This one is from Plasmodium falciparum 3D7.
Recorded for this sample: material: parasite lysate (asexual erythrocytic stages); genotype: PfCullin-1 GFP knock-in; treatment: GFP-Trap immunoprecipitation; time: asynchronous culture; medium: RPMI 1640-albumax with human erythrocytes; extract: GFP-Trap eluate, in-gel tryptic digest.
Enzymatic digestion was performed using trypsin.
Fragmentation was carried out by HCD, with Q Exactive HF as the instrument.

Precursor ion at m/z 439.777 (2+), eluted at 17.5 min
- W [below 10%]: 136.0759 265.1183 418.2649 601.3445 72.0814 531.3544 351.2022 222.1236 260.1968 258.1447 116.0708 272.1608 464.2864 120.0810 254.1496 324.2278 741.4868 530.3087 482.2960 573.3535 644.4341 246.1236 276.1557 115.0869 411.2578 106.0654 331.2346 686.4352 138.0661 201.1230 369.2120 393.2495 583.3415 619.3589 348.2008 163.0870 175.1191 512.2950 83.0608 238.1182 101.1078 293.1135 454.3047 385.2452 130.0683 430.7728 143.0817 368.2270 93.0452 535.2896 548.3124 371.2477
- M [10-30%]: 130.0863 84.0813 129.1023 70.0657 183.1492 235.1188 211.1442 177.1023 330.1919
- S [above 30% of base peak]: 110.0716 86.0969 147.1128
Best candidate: HPIISALK (confidence 0.99)
Chemical formula: C41H71N11O10 | Intensity explained: 77% | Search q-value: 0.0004 | From protein: Heat shock protein 90 (PF3D7_0708400, Q8IC05) | Protein's organism: Plasmodium falciparum | Observed mass: 877.539 Da | Residues the ladder does not order: none
Fragment ions: 70.0657 immonium P, 84.0813 immonium K-NH3, 86.0969 immonium L/I, 101.1078 immonium K, 110.0716 immonium H, 129.1023 y1-H2O+, 130.0863 y1-NH3+, 147.1128 y1+, 183.1492 internal PI-CO, 201.1230 y4-NH3++, 211.1442 internal PI, 235.1188 b2+, 254.1496 internal ISA-H2O, 260.1968 y2+, 272.1608 internal ISA, 324.2278 internal PII, 330.1919 b3-H2O+, 331.2346 y3+, 348.2008 b3+, 371.2477 y7++, 385.2452 internal IISA, 411.2578 internal PIIS, 418.2649 y4+, 430.7728 prec-H2O++, 482.2960 internal PIISA, 530.3087 b5-H2O+, 531.3544 y5+, 548.3124 b5+, 601.3445 b6-H2O+, 619.3589 b6+, 644.4341 y6+, 741.4868 y7+